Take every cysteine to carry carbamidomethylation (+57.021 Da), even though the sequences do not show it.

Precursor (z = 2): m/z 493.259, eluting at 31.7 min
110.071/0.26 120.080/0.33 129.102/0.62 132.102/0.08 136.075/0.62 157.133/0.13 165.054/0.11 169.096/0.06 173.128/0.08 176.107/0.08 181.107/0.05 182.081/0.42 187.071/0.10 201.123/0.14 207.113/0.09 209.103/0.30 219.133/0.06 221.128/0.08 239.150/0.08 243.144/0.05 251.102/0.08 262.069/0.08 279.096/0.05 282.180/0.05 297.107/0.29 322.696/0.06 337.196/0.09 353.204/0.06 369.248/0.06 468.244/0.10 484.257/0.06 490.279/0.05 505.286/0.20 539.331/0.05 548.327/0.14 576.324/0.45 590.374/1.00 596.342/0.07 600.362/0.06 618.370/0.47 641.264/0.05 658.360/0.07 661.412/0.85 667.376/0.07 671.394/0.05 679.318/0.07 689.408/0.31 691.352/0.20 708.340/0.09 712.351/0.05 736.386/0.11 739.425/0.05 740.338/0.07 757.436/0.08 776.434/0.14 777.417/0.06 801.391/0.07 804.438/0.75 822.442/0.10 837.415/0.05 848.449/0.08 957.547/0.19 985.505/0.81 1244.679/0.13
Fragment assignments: y1+ 182.081, y2+ 297.107, y7+ 777.417, y8+ 848.449, b2+ 209.103, b3+ 337.196, b5+ 505.286, b6+ 618.370, b7+ 689.408, b8+ 804.438, y2-H2O+ 279.096, b6-H2O+ 600.362, b7-H2O+ 671.394, a2+ 181.107, a6+ 590.374, a7+ 661.412, a8+ 776.434, p-H2O++ 484.257, p+ 985.505, internal-PAI 282.180, internal-PAIAD 468.244, imm(H) 110.071, imm(Y) 136.075
What it could be:
1. HAKPAIADY 99%
Monoisotopic mass: 984.5029 Da; Bond coverage: 7 of 8; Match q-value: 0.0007; From protein: GTP-binding protein 10 (GTPBP10, A4D1E9); Measured neutral mass: 984.503 Da; Order taken from the database: P4-A5

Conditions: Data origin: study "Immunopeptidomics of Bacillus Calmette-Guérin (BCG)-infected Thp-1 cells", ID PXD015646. Protease: none. Mass spectrometer: Orbitrap Fusion Lumos.